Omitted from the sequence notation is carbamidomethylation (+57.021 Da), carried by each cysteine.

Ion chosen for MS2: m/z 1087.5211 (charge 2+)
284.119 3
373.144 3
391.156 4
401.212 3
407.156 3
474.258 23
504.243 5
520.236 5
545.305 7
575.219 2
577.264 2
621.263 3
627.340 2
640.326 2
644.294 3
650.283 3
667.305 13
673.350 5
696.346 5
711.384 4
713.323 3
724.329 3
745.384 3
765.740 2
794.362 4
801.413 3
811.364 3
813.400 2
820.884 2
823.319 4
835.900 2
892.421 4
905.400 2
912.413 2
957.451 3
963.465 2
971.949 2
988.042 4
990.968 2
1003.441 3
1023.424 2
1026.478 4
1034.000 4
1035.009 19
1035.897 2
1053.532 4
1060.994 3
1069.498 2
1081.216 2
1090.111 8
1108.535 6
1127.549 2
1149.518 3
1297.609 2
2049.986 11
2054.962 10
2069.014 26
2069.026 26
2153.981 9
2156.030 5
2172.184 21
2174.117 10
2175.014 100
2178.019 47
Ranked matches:
  FDQLYGSTITSCQQAPETK - very strong
Formula: C93H144N24O34S; Precursor mass error: +12.8 ppm; Matched intensity: 17%; From protein: Teneurin-4 (Tenm4, Q3UHK6); Precursor neutral mass: 2173.028 Da; Order taken from the database: F1-Q3, T10-C12, Q14-A15, P16-K19
Annotated peaks: 373.144 -> b3-H2O, 391.156 -> b3, 474.258 -> y4, 504.243 -> b4, 650.283 -> b5-NH3, 667.305 -> b5, 673.350 -> y6, 724.329 -> b6, 801.413 -> y7, 811.364 -> b7, 835.900 -> y15++, 892.421 -> y16++, 912.413 -> b8, 1108.535 -> b10-H2O, 1149.518 -> y10

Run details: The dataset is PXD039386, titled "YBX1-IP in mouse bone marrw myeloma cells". Material from Mus musculus was analysed. Experimental condition: material: bone marrow myeloma cells; treatment: immunoprecipitation with anti-YBX1 antibody; extract: YBX1 immunoprecipitate, in-gel trypsin digest. Protease used: trypsin. Acquisition details: instrument Q Exactive HF, fragmentation CID.